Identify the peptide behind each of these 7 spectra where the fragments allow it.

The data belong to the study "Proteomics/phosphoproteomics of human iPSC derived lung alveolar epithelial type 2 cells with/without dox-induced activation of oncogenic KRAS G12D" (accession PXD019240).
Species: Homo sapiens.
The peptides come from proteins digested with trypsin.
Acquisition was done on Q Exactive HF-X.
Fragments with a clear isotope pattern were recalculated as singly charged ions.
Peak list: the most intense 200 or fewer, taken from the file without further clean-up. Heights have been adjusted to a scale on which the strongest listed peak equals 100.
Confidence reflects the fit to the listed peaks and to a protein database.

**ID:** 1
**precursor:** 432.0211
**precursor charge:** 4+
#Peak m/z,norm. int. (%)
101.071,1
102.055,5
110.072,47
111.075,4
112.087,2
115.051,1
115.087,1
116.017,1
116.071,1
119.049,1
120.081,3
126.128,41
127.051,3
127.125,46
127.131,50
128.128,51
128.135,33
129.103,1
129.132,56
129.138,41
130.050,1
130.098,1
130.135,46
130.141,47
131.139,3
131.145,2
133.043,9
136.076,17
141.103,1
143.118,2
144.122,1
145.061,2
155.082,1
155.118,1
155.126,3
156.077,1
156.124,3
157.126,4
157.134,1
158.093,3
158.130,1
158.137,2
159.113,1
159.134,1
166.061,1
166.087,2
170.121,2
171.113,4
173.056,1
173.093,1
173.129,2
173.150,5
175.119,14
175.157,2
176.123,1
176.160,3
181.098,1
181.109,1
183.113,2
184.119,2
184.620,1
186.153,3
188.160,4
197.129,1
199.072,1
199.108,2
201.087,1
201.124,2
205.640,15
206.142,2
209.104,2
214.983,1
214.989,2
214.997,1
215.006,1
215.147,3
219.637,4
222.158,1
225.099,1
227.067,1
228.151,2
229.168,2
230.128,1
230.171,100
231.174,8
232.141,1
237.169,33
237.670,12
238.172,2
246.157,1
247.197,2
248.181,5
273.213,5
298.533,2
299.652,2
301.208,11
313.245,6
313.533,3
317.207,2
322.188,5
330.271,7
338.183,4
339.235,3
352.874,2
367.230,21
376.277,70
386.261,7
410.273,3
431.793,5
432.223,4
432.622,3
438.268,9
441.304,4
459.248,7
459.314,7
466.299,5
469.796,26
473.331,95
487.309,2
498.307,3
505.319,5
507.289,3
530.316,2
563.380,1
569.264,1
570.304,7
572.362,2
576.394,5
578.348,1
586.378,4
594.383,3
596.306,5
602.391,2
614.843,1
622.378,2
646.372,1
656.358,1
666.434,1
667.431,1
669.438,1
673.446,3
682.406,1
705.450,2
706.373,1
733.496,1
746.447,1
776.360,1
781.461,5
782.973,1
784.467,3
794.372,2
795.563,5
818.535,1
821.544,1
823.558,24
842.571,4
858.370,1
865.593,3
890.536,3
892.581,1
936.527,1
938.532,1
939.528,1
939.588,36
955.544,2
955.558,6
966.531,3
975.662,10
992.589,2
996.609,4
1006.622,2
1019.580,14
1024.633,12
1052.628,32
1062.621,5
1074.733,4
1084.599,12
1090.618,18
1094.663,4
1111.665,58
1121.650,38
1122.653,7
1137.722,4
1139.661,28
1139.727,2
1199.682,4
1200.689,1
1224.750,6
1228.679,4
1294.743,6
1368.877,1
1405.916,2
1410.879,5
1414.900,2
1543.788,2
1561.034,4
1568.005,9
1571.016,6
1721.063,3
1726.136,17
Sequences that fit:
  [TMT6plex]-HVK[TMT6plex]N[Deamidated]GGSIPK[TMT6plex] - confident, 99%
Theoretical neutral mass: 1724.0553 Da
Precursor error: -0.0 ppm
Intensity explained: 66%
Bond coverage: 9 of 9
Source protein: CGG triplet repeat-binding protein 1 (CGGBP1, Q9UFW8)
Residues: 133-142
Residues the ladder does not order: none
Fragment annotation: 110.07 immonium H, 111.08 immonium H isotope, 115.05 internal GG, 126.13 reporter ion, 127.05 internal GS-H2O, 127.13 reporter ion, 127.13 reporter ion, 128.13 reporter ion, 128.14 reporter ion, 129.13 reporter ion, 129.14 reporter ion, 130.14 reporter ion, 130.14 reporter ion, 131.14 reporter ion, 131.15 reporter ion, 145.06 internal GS, 173.06 internal N[Deamidated]G, 173.13 internal SI-CO, 183.11 internal SI-H2O, 184.12 b1++, 184.62 b1++ isotope, 201.12 internal SI, 230.17 cleaved tag, 231.17 cleaved tag isotope, 237.17 y2++, 237.67 y2++ isotope, 238.17 y2++ 2nd isotope, 313.53 b4+++, 339.24 a1+, 367.23 b1+, 376.28 y1+, 466.30 b2+, 469.80 b4++, 473.33 y2+, 498.31 b5++, 530.32 internal K[TMT6plex]N[Deamidated]G, 572.36 internal VK[TMT6plex]N[Deamidated], 673.45 y4+, 795.56 a3+, 823.56 b3+, 1024.63 a6+, 1052.63 b6+, 1111.67 a7+, 1121.65 b7-H2O+, 1122.65 b7-H2O+ isotope, 1139.66 b7+

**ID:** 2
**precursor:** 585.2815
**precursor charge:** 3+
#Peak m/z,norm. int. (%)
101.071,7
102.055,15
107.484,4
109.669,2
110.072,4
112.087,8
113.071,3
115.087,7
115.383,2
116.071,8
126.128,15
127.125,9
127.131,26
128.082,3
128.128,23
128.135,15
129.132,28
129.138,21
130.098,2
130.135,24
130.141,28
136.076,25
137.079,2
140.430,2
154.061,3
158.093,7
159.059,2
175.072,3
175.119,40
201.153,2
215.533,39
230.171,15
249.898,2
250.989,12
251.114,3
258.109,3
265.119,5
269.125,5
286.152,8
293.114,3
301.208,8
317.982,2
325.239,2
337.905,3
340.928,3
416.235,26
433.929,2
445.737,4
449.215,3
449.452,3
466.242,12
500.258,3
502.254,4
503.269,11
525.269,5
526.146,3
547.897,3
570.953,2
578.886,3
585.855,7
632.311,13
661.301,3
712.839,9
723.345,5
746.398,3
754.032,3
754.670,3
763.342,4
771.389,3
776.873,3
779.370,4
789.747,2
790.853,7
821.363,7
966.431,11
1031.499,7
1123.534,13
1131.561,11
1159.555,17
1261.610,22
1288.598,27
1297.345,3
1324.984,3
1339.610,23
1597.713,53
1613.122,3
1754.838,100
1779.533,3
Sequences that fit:
  [TMT6plex]-ADSERQN[Deamidated]QEYQR - leaning, 75%
  [TMT6plex]-ADSERQ[Deamidated]NQEYQR - doubtful, 25%
Localization is not certain.
Source protein: Keratin, type I cytoskeletal 19 (KRT19, P08727)
Residues: 354-365
Fragment annotation (best match): 101.07 immonium Q, 102.06 immonium E, 112.09 immonium R-NH3, 126.13 reporter ion, 127.13 reporter ion, 127.13 reporter ion, 128.13 reporter ion, 128.14 reporter ion, 129.13 reporter ion, 129.14 reporter ion, 130.14 reporter ion, 130.14 reporter ion, 136.08 immonium Y, 137.08 immonium Y isotope, 158.09 y1-NH3+, 175.12 y1+, 230.17 cleaved tag, 286.15 y2-NH3+, 301.21 b1+, 416.24 b2+, 449.22 y3-NH3+, 466.24 y3+, 503.27 b3+, 632.31 b4+, 723.35 y5+, 771.39 b5-NH3+, 966.43 y7+, 1031.50 b7+, 1131.56 a8+, 1159.56 b8+, 1288.60 b9+

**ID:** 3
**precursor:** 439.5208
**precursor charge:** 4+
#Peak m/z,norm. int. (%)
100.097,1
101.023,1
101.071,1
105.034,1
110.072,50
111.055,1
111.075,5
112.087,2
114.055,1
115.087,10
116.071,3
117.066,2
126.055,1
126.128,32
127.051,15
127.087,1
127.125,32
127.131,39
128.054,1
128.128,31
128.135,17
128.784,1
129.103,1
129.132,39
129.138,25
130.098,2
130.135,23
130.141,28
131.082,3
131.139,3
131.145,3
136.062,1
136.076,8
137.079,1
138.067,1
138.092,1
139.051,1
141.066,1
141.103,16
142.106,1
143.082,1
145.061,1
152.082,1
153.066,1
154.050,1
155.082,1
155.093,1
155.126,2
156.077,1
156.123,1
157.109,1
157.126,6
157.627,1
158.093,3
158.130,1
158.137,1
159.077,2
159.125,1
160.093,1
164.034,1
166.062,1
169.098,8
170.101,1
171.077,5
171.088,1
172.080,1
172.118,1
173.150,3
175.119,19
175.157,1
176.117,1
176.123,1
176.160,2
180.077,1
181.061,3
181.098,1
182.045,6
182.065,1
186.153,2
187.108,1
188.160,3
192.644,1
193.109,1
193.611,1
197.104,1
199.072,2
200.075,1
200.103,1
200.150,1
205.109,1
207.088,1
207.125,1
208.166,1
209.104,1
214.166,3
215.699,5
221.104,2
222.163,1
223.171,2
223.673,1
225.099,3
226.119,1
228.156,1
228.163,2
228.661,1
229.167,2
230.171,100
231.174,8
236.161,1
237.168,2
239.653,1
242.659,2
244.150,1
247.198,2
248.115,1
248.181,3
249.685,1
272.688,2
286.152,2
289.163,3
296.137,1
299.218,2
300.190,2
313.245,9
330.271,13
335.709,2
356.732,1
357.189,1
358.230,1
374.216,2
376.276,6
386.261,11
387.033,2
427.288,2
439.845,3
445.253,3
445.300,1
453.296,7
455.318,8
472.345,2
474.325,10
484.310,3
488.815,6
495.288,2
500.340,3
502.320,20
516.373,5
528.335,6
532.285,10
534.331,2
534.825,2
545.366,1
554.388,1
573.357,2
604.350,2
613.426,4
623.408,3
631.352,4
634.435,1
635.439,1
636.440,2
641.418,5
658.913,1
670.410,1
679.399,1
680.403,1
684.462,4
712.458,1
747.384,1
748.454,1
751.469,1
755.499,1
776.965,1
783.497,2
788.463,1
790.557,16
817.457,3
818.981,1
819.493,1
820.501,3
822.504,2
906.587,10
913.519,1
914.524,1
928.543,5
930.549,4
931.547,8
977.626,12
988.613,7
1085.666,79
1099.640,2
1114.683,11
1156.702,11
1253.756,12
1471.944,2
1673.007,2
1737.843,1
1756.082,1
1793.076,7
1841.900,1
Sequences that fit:
  GSK[TMT6plex]PAPK[TMT6plex]VSAAQR - confident, 99%
Theoretical neutral mass: 1754.0568 Da
Precursor error: -1.6 ppm
Intensity explained: 57%
Bond coverage: 10 of 12
Source protein: Heterochromatin protein 1-binding protein 3 (HP1BP3, Q5SSJ5)
Residues: 476-488
Residues the ladder does not order: G1-S2, A11-Q12
Fragment annotation: 101.07 immonium Q, 112.09 immonium R-NH3, 117.07 a2+, 126.13 reporter ion, 127.13 reporter ion, 127.13 reporter ion, 128.13 reporter ion, 128.14 reporter ion, 129.13 reporter ion, 129.14 reporter ion, 130.14 reporter ion, 130.14 reporter ion, 131.14 reporter ion, 131.15 reporter ion, 145.06 b2+, 157.11 y1-H2O+, 158.09 y1-NH3+, 175.12 y1+, 176.12 y1+ isotope, 230.17 cleaved tag, 231.17 cleaved tag isotope, 242.66 b3-H2O++, 286.15 y2-NH3+, 300.19 b4++, 335.71 b5++, 357.19 y3-NH3+, 374.22 y3+, 445.25 y4+, 474.33 a3+, 484.31 b3-H2O+, 502.32 b3+, 532.29 y5+, 534.33 y8-H2O++, 534.83 y8-NH3++, 554.39 internal PK[TMT6plex]V, 623.41 internal K[TMT6plex]PAP, 631.35 y6+, 641.42 internal PK[TMT6plex]VS, 670.41 b5+, 712.46 internal PK[TMT6plex]VSA, 783.50 internal PK[TMT6plex]VSAA, 988.61 y7+, 1085.67 y8+, 1156.70 y9+, 1253.76 y10+

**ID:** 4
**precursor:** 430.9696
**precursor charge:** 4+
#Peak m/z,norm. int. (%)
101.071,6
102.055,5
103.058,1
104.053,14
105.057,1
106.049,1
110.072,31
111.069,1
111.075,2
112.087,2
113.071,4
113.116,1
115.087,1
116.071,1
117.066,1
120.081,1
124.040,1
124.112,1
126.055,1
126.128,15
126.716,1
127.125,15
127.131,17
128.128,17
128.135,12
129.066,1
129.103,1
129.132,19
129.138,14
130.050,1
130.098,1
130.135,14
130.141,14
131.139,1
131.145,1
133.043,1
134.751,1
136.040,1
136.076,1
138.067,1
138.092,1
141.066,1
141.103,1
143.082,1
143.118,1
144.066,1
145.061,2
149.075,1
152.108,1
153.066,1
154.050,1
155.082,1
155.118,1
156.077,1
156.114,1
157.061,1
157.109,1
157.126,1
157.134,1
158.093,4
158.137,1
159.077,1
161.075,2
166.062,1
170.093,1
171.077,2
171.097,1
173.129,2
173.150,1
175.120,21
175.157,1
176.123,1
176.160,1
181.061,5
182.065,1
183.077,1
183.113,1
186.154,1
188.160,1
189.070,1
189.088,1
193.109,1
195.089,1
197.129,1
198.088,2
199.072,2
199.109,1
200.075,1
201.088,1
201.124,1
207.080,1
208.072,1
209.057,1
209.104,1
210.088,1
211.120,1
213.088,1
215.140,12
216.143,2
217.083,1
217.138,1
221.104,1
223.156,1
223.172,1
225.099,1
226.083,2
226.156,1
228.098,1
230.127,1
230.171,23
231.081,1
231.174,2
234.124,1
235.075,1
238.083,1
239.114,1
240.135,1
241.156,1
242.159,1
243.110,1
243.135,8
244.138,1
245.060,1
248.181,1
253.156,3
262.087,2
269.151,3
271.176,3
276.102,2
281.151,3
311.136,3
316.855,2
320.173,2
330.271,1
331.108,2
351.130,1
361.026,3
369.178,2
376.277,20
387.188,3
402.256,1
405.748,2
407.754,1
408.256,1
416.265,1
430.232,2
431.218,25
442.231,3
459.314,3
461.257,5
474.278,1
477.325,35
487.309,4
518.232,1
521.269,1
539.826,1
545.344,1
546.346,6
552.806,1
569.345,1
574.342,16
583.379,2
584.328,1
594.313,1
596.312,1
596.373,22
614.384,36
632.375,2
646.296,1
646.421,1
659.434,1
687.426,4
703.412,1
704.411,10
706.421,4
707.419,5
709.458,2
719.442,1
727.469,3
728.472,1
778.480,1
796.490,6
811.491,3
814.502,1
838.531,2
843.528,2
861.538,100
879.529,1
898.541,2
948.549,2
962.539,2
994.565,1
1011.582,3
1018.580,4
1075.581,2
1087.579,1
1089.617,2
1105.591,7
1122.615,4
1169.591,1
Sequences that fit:
  LESGMQNM[Oxidation]SIHTK[TMT6plex] - tentative, 60%
  LESGM[Oxidation]QNMSIHTK[TMT6plex] - doubtful, 35%
Localization is not certain.
Source protein: Keratin, type II cytoskeletal 8 (KRT8, P05787)
Residues: 402-414
Fragment annotation (best match): 101.07 immonium Q, 102.06 immonium E, 103.06 immonium E isotope, 104.05 immonium M, 105.06 immonium M isotope, 110.07 immonium H, 111.08 immonium H isotope, 126.13 reporter ion, 127.13 reporter ion, 127.13 reporter ion, 128.13 reporter ion, 128.14 reporter ion, 129.13 reporter ion, 129.14 reporter ion, 130.14 reporter ion, 130.14 reporter ion, 131.14 reporter ion, 131.15 reporter ion, 215.14 a2+, 216.14 a2+ isotope, 230.17 cleaved tag, 231.17 cleaved tag isotope, 243.14 b2+, 244.14 b2+ isotope, 276.10 internal SGM, 369.18 b4-H2O+, 376.28 y1+, 387.19 b4+, 407.75 y5++, 408.26 y5++ isotope, 459.31 y2-H2O+, 477.33 y2+, 518.23 b5+, 596.37 y3-H2O+, 614.38 y3+, 709.46 y4-H2O+, 727.47 y4+, 728.47 y4+ isotope, 796.49 y5-H2O+, 814.50 y5+, 1011.58 y7-CH4SO+, 1075.58 y7+

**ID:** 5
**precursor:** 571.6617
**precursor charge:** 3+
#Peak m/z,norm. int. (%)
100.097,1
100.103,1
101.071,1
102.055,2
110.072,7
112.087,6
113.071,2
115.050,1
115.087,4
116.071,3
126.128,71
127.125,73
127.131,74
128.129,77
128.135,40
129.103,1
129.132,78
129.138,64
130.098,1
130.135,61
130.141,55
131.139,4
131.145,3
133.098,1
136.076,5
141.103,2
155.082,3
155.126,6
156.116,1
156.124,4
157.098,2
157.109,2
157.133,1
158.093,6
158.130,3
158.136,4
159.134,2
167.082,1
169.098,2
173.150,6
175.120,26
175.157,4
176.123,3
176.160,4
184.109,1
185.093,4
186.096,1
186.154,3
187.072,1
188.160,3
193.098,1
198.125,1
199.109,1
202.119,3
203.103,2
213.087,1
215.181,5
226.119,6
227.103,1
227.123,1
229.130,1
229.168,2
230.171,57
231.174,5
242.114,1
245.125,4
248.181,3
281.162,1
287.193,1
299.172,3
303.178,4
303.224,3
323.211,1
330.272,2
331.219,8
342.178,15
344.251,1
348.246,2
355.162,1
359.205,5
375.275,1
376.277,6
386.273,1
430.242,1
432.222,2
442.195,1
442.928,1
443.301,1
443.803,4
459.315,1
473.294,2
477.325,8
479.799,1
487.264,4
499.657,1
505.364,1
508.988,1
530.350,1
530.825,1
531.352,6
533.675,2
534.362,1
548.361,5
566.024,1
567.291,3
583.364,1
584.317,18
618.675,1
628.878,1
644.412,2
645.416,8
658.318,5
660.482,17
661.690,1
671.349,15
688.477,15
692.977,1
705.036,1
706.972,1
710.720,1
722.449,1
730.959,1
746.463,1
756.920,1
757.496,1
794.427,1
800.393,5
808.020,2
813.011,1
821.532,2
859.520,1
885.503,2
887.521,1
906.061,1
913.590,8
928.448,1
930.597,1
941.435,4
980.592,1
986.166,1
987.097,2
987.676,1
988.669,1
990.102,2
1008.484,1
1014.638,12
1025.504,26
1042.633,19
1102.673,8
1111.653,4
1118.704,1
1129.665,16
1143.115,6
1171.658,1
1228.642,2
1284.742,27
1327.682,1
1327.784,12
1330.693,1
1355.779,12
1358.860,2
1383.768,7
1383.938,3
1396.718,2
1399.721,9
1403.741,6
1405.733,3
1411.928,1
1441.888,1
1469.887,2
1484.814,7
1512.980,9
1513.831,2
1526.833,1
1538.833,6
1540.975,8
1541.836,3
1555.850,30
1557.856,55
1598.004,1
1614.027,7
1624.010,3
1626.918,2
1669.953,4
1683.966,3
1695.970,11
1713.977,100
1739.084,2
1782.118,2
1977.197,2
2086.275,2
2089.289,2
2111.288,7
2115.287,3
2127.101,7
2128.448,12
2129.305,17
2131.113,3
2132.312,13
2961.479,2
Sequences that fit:
  [TMT6plex]-TK[TMT6plex]PQESPGAPSR - confident, 99%
Theoretical neutral mass: 1711.9623 Da
Precursor error: +0.6 ppm
Intensity explained: 58%
Bond coverage: 10 of 11
Source protein: Protein FAM162A (FAM162A, Q96A26)
Residues: 42-53
Residues the ladder does not order: P10-S11
Fragment annotation: 101.07 immonium Q, 102.06 immonium E, 112.09 immonium R-NH3, 126.13 reporter ion, 127.13 reporter ion, 127.13 reporter ion, 128.13 reporter ion, 128.14 reporter ion, 129.13 reporter ion, 129.14 reporter ion, 130.14 reporter ion, 130.14 reporter ion, 131.14 reporter ion, 131.15 reporter ion, 157.11 y1-H2O+, 158.09 y1-NH3+, 175.12 y1+, 176.12 y1+ isotope, 226.12 internal PGA, 227.12 internal PGA isotope, 230.17 cleaved tag, 231.17 cleaved tag isotope, 242.11 internal SPG, 245.13 y2-NH3+, 303.22 a1+, 331.22 b1+, 342.18 y3-NH3+, 355.16 internal PQE, 359.21 y3+, 430.24 y4+, 442.20 internal PQES, 487.26 y5+, 567.29 y6-NH3+, 584.32 y6+, 660.48 a2+, 671.35 y7+, 688.48 b2+, 800.39 y8+, 913.59 b4+, 928.45 y9+, 1008.48 y10-NH3+, 1014.64 a5+, 1025.50 y10+, 1042.63 b5+, 1111.65 b6-H2O+, 1129.67 b6+

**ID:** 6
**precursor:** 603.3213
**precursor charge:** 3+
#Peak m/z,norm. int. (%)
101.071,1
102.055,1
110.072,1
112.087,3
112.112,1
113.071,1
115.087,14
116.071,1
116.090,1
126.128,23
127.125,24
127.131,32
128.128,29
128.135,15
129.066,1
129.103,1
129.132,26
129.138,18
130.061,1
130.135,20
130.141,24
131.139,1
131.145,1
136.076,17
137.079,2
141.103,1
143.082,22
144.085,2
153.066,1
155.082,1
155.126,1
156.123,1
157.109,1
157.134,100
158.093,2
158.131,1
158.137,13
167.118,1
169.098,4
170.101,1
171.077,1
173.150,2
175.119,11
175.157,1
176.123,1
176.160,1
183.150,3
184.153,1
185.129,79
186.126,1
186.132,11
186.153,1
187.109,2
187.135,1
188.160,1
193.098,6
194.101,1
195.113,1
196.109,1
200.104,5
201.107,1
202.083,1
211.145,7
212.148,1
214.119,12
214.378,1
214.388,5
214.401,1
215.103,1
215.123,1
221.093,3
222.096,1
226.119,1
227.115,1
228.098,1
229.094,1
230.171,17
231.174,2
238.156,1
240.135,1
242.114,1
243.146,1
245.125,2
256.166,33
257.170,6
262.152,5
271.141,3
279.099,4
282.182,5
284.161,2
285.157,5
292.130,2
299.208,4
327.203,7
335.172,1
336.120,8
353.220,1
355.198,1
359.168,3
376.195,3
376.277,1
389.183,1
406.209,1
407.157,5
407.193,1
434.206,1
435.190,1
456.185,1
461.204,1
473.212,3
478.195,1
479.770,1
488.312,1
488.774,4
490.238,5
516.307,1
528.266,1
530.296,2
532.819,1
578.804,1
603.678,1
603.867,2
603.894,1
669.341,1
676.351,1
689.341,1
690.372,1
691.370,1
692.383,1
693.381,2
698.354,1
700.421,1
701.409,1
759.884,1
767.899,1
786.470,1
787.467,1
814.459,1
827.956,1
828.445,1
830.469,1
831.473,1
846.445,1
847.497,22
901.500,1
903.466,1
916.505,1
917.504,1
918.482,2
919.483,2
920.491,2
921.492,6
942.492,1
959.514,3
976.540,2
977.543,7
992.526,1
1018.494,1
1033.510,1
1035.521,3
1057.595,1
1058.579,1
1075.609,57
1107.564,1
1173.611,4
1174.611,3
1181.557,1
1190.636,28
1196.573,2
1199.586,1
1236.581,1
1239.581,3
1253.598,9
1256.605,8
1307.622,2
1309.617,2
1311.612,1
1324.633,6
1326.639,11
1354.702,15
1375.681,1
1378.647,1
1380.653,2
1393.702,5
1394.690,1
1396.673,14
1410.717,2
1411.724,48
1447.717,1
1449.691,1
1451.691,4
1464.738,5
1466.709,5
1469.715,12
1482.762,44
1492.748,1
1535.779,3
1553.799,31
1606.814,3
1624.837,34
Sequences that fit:
  ALAAAGYDVEK[TMT6plex]NNSR - confident, 99%
Theoretical neutral mass: 1806.9427 Da
Precursor error: -0.4 ppm
Intensity explained: 68%
Bond coverage: 12 of 14
Residues the ladder does not order: A1-L2, G6-Y7
Fragment annotation: 101.07 internal AG-CO, 102.06 immonium E, 112.09 immonium R-NH3, 115.09 internal AA-CO, 116.09 internal AA-CO isotope, 126.13 reporter ion, 127.13 reporter ion, 127.13 reporter ion, 128.13 reporter ion, 128.14 reporter ion, 129.07 internal AG, 129.13 reporter ion, 129.14 reporter ion, 130.14 reporter ion, 130.14 reporter ion, 131.14 reporter ion, 131.15 reporter ion, 136.08 immonium Y, 137.08 immonium Y isotope, 143.08 internal AA, 144.09 internal AA isotope, 157.11 y1-H2O+, 157.13 a2+, 158.09 y1-NH3+, 158.14 a2+ isotope, 167.12 b2-H2O+, 175.12 y1+, 176.12 y1+ isotope, 185.13 b2+, 186.13 b2+ isotope, 187.11 internal DV-CO, 187.14 b2+ 2nd isotope, 193.10 internal GY-CO, 194.10 internal GY-CO isotope, 200.10 internal AAG, 201.11 internal AAG isotope, 202.08 internal NS, 214.12 internal AAA, 215.10 internal DV, 221.09 internal GY, 222.10 internal GY isotope, 229.09 internal NN, 230.17 cleaved tag, 231.17 cleaved tag isotope, 238.16 b3-H2O+, 245.13 y2-NH3+, 256.17 b3+, 257.17 b3+ isotope, 262.15 y2+, 271.14 internal AAAG, 279.10 internal YD, 292.13 internal AGY, 299.21 a4+, 327.20 b4+, 336.12 internal GYD, 359.17 y3-NH3+, 376.20 y3+, 407.16 internal AGYD, 435.19 internal GYDV, 473.21 y4-NH3+, 479.77 y6-H2O++, 488.77 y6++, 490.24 y4+, 700.42 internal VEK[TMT6plex]N, 701.41 internal DVEK[TMT6plex], 767.90 y12-H2O++, 830.47 y5-NH3+, 847.50 y5+, 959.51 y6-NH3+, 976.54 y6+, 1057.60 y7-H2O+, 1058.58 y7-NH3+, 1075.61 y7+, 1173.61 y8-NH3+, 1174.61 y8-NH3+ isotope, 1190.64 y8+, 1393.70 y10-NH3+, 1410.72 y10+, 1464.74 y11-NH3+, 1535.78 y12-NH3+, 1606.81 y13-NH3+

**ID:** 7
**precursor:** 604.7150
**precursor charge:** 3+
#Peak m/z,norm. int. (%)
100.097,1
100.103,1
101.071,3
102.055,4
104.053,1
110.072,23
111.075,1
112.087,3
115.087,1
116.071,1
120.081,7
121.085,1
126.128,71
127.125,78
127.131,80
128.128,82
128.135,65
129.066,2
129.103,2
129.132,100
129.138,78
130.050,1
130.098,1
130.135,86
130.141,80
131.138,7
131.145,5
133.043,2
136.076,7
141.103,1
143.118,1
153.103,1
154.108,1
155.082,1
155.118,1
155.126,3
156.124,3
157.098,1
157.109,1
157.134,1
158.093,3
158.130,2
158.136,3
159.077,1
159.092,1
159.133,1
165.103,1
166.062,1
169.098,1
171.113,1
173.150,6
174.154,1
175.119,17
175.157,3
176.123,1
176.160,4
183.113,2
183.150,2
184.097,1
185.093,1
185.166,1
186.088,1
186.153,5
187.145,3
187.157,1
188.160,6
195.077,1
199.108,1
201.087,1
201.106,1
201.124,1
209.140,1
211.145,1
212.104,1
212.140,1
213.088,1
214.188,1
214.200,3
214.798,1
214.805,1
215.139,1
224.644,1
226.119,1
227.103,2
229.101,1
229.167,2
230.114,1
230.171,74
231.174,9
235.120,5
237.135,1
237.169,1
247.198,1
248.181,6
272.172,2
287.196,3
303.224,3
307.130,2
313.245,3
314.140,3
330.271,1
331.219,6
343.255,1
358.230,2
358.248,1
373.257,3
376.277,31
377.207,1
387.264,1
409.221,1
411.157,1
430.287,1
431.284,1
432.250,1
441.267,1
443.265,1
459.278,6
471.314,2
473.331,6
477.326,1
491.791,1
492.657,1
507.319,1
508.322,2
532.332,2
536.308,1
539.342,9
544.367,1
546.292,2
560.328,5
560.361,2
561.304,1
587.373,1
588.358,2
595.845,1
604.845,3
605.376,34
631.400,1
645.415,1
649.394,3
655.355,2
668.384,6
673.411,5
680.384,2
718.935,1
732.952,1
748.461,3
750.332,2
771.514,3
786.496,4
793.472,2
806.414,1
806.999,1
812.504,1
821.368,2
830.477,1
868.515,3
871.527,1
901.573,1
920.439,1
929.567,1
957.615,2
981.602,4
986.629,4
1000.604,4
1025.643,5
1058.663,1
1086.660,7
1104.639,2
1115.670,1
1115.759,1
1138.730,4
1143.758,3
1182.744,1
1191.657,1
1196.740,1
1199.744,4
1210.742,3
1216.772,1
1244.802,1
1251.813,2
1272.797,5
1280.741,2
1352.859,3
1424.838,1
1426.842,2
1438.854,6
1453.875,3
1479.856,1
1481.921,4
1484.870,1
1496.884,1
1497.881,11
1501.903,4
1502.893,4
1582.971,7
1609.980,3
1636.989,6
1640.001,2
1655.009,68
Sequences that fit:
  [TMT6plex]-TQTLLK[TMT6plex]EYK[TMT6plex] via the M+1 peak - confident, 99%
Theoretical neutral mass: 1810.1173 Da
Intensity explained: 67%
Bond coverage: 8 of 8
Source protein: Nucleolar protein 14 (NOP14, P78316)
Residues: 67-75
Residues the ladder does not order: none
Fragment annotation: 101.07 immonium Q, 102.06 immonium E, 126.13 reporter ion, 127.13 reporter ion, 127.13 reporter ion, 128.13 reporter ion, 128.14 reporter ion, 129.13 reporter ion, 129.14 reporter ion, 130.14 reporter ion, 130.14 reporter ion, 131.14 reporter ion, 131.15 reporter ion, 136.08 immonium Y, 230.17 cleaved tag, 231.17 cleaved tag isotope, 303.22 a1+, 331.22 b1+, 376.28 y1+, 431.28 a2+, 441.27 b2-H2O+, 459.28 b2+, 532.33 a3+, 539.34 y2+, 560.33 b3+, 645.42 a4+, 668.38 y3+, 673.41 b4+, 786.50 b5+, 1025.64 y4+, 1115.76 a6+, 1138.73 y5+, 1143.76 b6+, 1244.80 a7+, 1251.81 y6+, 1272.80 b7+, 1352.86 y7+